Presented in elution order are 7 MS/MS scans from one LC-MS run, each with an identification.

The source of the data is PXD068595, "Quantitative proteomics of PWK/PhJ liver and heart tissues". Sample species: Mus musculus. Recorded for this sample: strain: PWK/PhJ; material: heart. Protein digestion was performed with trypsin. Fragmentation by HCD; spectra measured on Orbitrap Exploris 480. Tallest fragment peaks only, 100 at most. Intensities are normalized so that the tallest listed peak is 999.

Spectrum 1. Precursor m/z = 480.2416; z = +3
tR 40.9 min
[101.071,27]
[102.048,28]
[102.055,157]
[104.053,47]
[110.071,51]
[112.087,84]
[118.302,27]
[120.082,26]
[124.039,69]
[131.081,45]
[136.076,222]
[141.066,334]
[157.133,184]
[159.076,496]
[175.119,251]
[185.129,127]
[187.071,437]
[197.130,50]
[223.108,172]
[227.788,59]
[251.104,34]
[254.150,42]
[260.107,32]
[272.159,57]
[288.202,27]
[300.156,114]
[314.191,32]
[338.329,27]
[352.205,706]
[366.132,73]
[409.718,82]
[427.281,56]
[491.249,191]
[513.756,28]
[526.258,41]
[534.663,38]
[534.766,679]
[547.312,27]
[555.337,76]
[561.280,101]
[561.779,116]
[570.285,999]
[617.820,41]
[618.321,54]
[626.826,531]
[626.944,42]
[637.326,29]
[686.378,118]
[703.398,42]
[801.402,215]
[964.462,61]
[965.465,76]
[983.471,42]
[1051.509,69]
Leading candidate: GELASYDMQLRR (very strong)
Backbone bonds with an ion: 7 of 11
Species: Mus musculus
Order not shown by the fragments: G1-E2, M8-R11
Fragment matches:
101.071: immonium Q
102.055: immonium E
104.053: immonium M
112.087: immonium R-NH3
136.076: immonium Y
157.133: internal LA-CO
159.076: a(2)
175.119: y(1)
185.129: internal LA
187.071: b(2)
223.108: internal SY-CO
251.104: internal SY
260.107: internal MQ
272.159: a(3)
300.156: b(3)
314.191: y(2)-NH3
352.205: y(5) 2+
366.132: internal SYD
409.718: y(6) 2+
427.281: y(3)-NH3
491.249: y(7) 2+
526.258: y(8)-NH3 2+
534.766: y(8) 2+
555.337: y(4)-NH3
561.280: y(9)-H2O 2+
561.779: y(9)-H2O 2+ isotope
570.285: y(9) 2+
617.820: y(10)-H2O 2+
618.321: y(10)-H2O 2+ isotope
626.826: y(10) 2+
686.378: y(5)-NH3
703.398: y(5)
801.402: y(6)-NH3
964.462: y(7)-NH3

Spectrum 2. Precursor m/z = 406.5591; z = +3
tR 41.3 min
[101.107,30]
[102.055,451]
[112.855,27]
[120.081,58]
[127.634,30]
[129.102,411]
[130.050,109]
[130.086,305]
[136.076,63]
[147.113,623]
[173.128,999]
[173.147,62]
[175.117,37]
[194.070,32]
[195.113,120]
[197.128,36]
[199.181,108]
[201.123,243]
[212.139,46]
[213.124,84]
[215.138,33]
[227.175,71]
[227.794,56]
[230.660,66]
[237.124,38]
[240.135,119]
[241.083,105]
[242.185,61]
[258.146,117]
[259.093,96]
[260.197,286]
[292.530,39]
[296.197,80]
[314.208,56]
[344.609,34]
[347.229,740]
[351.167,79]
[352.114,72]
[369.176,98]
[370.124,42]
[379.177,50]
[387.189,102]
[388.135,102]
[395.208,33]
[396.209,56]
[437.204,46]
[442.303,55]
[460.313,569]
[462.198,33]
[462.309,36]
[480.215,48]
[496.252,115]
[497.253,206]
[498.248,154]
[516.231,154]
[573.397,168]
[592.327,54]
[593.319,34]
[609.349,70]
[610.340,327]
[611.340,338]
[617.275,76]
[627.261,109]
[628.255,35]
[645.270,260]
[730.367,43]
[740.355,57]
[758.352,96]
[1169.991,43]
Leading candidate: KEEEELISLK (very strong)
Backbone bonds with an ion: 8 of 9
Species: Mus musculus
Order not shown by the fragments: K1-E2
Fragment matches:
101.107: a(1)
102.055: immonium E
129.102: y(1)-H2O
130.086: y(1)-NH3
147.113: y(1)
173.128: internal IS-CO
199.181: internal LI-CO
201.123: internal IS
227.175: internal LI
230.660: y(4) 2+
240.135: b(2)-H2O
241.083: internal EE-H2O
242.185: y(2)-H2O
258.146: b(2)
259.093: internal EE
260.197: y(2)
296.197: internal LIS-H2O
314.208: internal LIS
347.229: y(3)
369.176: b(3)-H2O
370.124: internal EEE-H2O
387.189: b(3)
388.135: internal EEE
442.303: y(4)-H2O
460.313: y(4)
516.231: b(4)
573.397: y(5)
617.275: a(5)
627.261: b(5)-H2O
628.255: b(5)-NH3
645.270: b(5)
730.367: a(6)
740.355: b(6)-H2O
758.352: b(6)

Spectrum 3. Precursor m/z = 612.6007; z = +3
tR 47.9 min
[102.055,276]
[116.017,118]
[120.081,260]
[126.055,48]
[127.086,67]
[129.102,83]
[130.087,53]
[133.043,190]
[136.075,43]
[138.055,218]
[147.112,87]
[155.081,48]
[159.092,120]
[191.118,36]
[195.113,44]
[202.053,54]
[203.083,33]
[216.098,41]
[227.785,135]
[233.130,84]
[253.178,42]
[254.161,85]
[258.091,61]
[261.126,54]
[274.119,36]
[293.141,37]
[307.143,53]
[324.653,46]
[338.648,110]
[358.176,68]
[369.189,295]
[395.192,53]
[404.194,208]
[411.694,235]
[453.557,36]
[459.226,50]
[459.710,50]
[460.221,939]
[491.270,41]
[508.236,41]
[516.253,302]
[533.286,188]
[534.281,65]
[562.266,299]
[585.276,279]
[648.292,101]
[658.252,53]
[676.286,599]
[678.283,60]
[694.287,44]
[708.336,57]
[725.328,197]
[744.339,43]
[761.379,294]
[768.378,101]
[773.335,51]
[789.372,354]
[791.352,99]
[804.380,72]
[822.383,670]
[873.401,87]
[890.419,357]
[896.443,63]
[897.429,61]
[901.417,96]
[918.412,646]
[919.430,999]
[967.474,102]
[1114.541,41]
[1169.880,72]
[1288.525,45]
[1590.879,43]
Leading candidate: AM(+15.99)DSDWFAQNYMGRK (strong)
Backbone bonds with an ion: 7 of 14
Species: Mus musculus
Order not shown by the fragments: A1-S4, D5-W6, N10-Y11, M12-R14
Fragment matches:
120.081: immonium F
129.102: y(1)-H2O
130.087: y(1)-NH3
136.075: immonium Y
147.112: y(1)
155.081: b(2)-CH4SO
159.092: immonium W
491.270: y(4)
708.336: y(11) 2+
768.378: y(6)
896.443: y(7)
967.474: y(8)
1114.541: y(9)

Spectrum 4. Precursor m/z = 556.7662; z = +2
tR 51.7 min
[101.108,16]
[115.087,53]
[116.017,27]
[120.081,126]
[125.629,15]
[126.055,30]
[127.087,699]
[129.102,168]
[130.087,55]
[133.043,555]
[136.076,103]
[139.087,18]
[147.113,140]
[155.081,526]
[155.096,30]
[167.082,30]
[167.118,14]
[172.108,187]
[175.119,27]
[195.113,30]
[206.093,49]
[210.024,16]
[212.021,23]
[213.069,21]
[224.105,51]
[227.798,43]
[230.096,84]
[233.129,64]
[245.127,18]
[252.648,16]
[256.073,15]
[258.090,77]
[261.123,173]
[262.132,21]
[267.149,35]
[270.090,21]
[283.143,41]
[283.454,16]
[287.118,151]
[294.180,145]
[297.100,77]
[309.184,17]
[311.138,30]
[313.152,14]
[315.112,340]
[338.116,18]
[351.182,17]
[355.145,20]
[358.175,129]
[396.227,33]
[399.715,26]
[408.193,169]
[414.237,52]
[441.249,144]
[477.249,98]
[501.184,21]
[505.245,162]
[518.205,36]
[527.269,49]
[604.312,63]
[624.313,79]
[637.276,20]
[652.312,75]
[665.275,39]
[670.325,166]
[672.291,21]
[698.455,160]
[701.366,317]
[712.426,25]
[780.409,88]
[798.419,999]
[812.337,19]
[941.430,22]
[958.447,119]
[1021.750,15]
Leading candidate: GPC(+57.02)PPYFFK (very strong)
Backbone bonds with an ion: 7 of 8
Species: Mus musculus
Order not shown by the fragments: G1-P2
Fragment matches:
101.108: immonium K
120.081: immonium F
127.087: a(2)
129.102: y(1)-H2O
130.087: y(1)-NH3
133.043: immonium C(cam)
136.076: immonium Y
147.113: y(1)
155.081: b(2)
167.118: internal PP-CO
195.113: internal PP
230.096: internal PC(+57.02)-CO
233.129: internal PY-CO
258.090: internal PC(+57.02)
261.123: internal PY
283.143: internal YF-CO
287.118: a(3)
294.180: y(2)
297.100: b(3)-H2O
311.138: internal YF
315.112: b(3)
351.182: y(5) 2+
355.145: internal PC(+57.02)P
358.175: internal PPY
399.715: y(6) 2+
408.193: internal PYF
441.249: y(3)
505.245: internal PPYF
518.205: internal C(+57.02)PPY
604.312: y(4)
652.312: internal PPYFF
701.366: y(5)
798.419: y(6)
941.430: y(7)-NH3
958.447: y(7)

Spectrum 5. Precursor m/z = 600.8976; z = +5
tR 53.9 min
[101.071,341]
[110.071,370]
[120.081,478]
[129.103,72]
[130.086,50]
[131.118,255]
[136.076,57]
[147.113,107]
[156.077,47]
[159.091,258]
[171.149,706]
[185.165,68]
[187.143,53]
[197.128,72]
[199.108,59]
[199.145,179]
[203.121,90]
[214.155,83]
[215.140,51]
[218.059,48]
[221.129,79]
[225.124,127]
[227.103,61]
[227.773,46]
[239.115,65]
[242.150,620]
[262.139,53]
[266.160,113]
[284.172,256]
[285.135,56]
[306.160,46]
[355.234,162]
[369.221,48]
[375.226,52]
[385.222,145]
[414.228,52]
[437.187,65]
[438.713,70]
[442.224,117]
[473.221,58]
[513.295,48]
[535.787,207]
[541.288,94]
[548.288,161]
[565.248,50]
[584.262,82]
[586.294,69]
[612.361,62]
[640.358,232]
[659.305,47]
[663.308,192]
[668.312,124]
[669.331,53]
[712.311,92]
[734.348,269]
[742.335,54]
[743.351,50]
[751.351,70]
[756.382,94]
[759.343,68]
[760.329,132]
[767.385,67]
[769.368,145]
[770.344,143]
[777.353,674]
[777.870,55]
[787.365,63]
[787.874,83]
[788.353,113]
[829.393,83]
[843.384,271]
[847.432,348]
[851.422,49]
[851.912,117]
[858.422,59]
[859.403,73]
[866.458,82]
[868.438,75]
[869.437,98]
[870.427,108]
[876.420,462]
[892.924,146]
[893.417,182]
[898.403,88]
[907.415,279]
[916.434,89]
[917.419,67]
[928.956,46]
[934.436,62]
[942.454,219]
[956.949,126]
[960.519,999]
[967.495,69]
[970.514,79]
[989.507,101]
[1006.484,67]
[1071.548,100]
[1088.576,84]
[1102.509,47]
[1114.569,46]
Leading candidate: VVGRPMPETFWFHNGQQIVNDYTHK (very strong)
Backbone bonds with an ion: 14 of 24
Species: Mus musculus
Order not shown by the fragments: G3-M6, P7-E8, W11-Q16
Fragment matches:
101.071: immonium Q
110.071: immonium H
120.081: immonium F
129.103: y(1)-H2O
130.086: y(1)-NH3
136.076: immonium Y
147.113: y(1)
159.091: immonium W
171.149: a(2)
199.145: b(2)
266.160: y(2)-H2O
284.172: y(2)
385.222: y(3)
437.187: internal HNGQ
438.713: y(7) 2+
442.224: internal GRPM
548.288: y(4)
612.361: a(6)
640.358: b(6)
663.308: y(5)
759.343: y(6)-H2O
760.329: y(6)-NH3
777.353: y(6)
858.422: y(7)-H2O
859.403: y(7)-NH3
866.458: b(8)
876.420: y(7)
942.454: b(16) 2+
967.495: b(9)
989.507: y(8)
1006.484: b(17) 2+
1114.569: b(10)
Apparently also in the isolation window: IQLINNMLDK, charge 2, m/z 601.33; its peaks: b(2) 242.150, y(2) 262.139, b(3) 355.234, y(3) 375.226, y(6) 734.348, y(7) 847.432, y(8) 960.519, y(9) 1088.576

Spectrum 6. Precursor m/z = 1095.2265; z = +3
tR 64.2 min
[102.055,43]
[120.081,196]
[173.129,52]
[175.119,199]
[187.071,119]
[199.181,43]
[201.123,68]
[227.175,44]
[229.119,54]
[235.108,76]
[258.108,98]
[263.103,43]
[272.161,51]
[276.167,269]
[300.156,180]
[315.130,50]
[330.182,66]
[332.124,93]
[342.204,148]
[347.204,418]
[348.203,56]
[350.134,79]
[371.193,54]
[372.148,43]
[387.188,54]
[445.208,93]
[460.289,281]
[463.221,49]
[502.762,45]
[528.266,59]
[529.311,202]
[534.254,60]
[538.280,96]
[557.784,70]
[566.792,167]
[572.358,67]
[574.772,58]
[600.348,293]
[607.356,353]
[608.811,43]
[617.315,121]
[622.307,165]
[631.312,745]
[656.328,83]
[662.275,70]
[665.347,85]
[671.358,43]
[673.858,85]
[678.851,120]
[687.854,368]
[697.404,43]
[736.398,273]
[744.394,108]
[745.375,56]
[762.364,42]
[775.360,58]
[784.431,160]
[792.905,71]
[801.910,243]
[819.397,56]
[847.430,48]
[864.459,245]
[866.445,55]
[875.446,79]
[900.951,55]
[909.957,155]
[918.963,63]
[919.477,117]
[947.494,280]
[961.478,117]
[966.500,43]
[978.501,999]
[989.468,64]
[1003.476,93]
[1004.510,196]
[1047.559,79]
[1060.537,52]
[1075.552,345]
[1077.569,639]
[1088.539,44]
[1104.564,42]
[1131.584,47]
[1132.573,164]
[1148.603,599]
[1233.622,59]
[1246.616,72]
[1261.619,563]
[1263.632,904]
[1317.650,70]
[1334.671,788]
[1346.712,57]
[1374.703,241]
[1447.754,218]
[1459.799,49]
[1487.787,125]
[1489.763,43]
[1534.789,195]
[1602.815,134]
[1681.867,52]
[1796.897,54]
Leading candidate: LGTTRAPSYGAGELLDFSLADAVNQEFLATR (very strong)
Backbone bonds with an ion: 27 of 30
Species: Mus musculus
Order not shown by the fragments: L1-T3, T4-R5
Fragment matches:
102.055: immonium E
120.081: immonium F
173.129: internal SL-CO
175.119: y(1)
187.071: internal GE
199.181: internal LL-CO
201.123: internal SL
227.175: internal LL
229.119: internal LD
235.108: internal FS
258.108: internal QE
263.103: internal DF
272.161: b(3)
276.167: y(2)
300.156: internal GEL
315.130: internal GAGE
332.124: internal DFS-H2O
342.204: internal LLD
347.204: y(3)
350.134: internal DFS
371.193: internal AGEL
387.188: internal SLAD
460.289: y(4)
463.221: internal LDFS
502.762: b(10) 2+
529.311: b(5)
538.280: b(11) 2+
557.784: b(12)-H2O 2+
566.792: b(12) 2+
600.348: b(6)
607.356: y(5)
622.307: b(13)-H2O 2+
631.312: b(13) 2+
678.851: b(14)-H2O 2+
687.854: b(14) 2+
697.404: b(7)
736.398: y(6)
744.394: b(15) 2+
784.431: b(8)
792.905: b(16)-H2O 2+
801.910: b(16) 2+
847.430: y(7)-NH3
864.459: y(7)
866.445: b(17)-H2O 2+
875.446: b(17) 2+
909.957: b(18)-H2O 2+
918.963: b(18) 2+
947.494: b(9)
961.478: y(8)-NH3
966.500: b(19)-H2O 2+
978.501: y(8)
1004.510: b(10)
1047.559: a(11)
1060.537: y(9)-NH3
1075.552: b(11)
1077.569: y(9)
1131.584: y(10)-NH3
1132.573: b(12)
1148.603: y(10)
1233.622: a(13)
1246.616: y(11)-NH3
1261.619: b(13)
1263.632: y(11)
1317.650: y(12)-NH3
1334.671: y(12)
1346.712: a(14)
1374.703: b(14)
1447.754: y(13)
1459.799: a(15)
1487.787: b(15)
1534.789: y(14)
1602.815: b(16)
1681.867: y(15)
1796.897: y(16)

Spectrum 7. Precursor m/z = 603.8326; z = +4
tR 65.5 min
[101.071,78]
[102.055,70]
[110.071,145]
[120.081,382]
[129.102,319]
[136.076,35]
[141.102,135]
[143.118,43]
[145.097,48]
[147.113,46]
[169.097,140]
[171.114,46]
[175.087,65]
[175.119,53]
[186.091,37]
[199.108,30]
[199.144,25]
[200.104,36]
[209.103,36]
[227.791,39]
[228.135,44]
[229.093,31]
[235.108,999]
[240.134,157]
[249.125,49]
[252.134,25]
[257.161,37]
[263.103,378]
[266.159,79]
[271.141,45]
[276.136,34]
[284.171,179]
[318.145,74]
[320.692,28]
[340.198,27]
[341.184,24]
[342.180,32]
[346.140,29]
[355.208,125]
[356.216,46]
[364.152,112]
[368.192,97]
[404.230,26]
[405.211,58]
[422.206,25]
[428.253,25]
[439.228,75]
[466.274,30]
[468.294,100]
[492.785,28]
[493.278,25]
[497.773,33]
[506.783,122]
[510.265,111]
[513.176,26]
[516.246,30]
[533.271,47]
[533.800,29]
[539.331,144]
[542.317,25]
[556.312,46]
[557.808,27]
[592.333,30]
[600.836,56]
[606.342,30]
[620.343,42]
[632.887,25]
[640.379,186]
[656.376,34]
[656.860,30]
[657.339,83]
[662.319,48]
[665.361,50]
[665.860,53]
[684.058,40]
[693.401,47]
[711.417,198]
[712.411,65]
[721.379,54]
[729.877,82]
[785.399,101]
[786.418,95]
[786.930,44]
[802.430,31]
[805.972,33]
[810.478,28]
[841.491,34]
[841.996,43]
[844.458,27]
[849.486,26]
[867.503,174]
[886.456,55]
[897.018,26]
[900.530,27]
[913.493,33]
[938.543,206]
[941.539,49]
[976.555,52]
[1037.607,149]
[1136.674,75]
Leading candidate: DFTPAAQAAFQKVVAGVATALAHK (very strong)
Backbone bonds with an ion: 18 of 23
Order not shown by the fragments: D1-F2, A5-Q7, A9-Q11
Fragment matches:
101.071: immonium Q
110.071: immonium H
120.081: immonium F
129.102: y(1)-H2O
141.102: internal PA-CO
143.118: internal VA-CO
147.113: y(1)
169.097: internal PA
171.114: internal VA
199.108: internal TP
199.144: internal VV
200.104: internal AQ
209.103: internal AH
228.135: internal VAG
235.108: a(2)
240.134: internal PAA
249.125: internal FT
257.161: internal QK
263.103: b(2)
266.159: y(2)-H2O
271.141: internal AAQ
276.136: internal FQ
284.171: y(2)
320.692: y(6) 2+
341.184: internal TPAA
342.180: internal AAQA
346.140: b(3)-H2O
355.208: y(3)
356.216: y(7) 2+
364.152: b(3)
368.192: internal PAAQ
404.230: internal FQK
439.228: internal PAAQA
468.294: y(4)
510.265: internal PAAQAA
539.331: y(5)
632.887: y(13) 2+
640.379: y(6)
693.401: y(7)-H2O
711.417: y(7)
805.972: y(16) 2+
810.478: y(8)
841.491: y(17) 2+
841.996: y(17) 2+ isotope
849.486: y(9)-H2O
867.503: y(9)
897.018: y(18)-NH3 2+
938.543: y(10)
976.555: y(20) 2+
1037.607: y(11)
1136.674: y(12)